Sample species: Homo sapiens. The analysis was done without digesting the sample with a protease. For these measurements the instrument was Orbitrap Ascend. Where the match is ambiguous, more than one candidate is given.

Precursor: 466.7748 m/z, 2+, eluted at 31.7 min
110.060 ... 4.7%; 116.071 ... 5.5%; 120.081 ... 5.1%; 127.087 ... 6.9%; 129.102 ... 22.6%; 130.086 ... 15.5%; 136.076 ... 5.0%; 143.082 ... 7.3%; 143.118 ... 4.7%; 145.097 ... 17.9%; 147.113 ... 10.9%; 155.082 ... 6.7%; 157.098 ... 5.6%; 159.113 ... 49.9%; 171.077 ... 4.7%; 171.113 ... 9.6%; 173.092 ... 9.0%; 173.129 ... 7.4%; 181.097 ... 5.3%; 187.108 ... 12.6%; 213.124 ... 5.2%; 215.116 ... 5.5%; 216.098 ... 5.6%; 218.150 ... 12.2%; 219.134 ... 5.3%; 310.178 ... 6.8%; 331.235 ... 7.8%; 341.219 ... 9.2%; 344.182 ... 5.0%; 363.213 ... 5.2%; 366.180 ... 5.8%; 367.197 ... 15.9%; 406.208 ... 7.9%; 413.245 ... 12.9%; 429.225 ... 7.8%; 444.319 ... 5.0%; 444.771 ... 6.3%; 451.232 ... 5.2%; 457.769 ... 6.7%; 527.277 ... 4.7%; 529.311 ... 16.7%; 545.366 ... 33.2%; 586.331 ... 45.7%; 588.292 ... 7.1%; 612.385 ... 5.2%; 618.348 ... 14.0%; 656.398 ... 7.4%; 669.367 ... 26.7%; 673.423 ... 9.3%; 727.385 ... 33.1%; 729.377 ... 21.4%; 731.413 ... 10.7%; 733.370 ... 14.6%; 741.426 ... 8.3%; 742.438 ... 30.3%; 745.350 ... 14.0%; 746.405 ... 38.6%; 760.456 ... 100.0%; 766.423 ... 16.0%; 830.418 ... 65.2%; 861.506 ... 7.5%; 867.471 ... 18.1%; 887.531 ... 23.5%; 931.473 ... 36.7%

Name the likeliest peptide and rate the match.
ATSQTLLAK
ID confidence: high

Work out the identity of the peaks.
- y1+, 147.113
- y2+, 218.150
- y3+, 331.235
- y4+, 444.319
- y5+, 545.366
- y6+, 673.423
- y7+, 760.456
- y8+, 861.506
- b2+, 173.092
- y1-H2O+, 129.102
- y1-NH3+, 130.086
- y6-NH3+, 656.398
- b2-H2O+, 155.082
- a2+, 145.097
- prec-H2O++, 457.769

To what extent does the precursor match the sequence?
The calculated m/z is 466.7742, so the error is +1.3 ppm.

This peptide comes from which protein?
Unconventional myosin-IXb (MYO9B, Q13459), residues 602 to 610.